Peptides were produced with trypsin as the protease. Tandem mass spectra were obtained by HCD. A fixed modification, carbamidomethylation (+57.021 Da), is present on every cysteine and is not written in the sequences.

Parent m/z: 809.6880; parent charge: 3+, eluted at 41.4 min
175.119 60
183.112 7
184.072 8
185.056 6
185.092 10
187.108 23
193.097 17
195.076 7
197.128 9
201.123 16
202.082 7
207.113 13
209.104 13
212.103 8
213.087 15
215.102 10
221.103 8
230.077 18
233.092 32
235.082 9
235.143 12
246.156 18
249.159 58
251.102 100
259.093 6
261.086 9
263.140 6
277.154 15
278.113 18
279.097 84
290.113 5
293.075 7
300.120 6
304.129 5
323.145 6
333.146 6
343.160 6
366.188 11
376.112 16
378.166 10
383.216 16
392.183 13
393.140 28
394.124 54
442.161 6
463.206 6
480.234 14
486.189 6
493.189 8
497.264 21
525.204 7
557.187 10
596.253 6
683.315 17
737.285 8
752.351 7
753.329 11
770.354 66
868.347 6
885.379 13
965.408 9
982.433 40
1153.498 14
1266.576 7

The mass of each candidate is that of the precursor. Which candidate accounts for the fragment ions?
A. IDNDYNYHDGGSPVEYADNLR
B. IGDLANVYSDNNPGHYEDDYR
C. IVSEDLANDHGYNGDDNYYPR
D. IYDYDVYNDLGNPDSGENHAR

The peptide is IYDYDVYNDLGNPDSGENHAR (D).

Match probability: 99%
Interpreted peaks: y1 175.119, y2 246.156, a2 249.159, b2 277.154, int(PDS) 300.120, int(NHA) 323.145, int(NDL) 343.160, y3-NH3 366.188, int(YDV) 378.166, y3 383.216, b3 392.183, int(YND) 393.140, int(DYD) 394.124, int(YDY) 442.161, y4-NH3 480.234, int(DYDV) 493.189, y4 497.264, int(YDYD) 557.187, y6 683.315, y7-H2O 752.351, y7-NH3 753.329, y7 770.354, y8-NH3 868.347, y8 885.379, y9-NH3 965.408, y9 982.433, y11 1153.498, y12 1266.576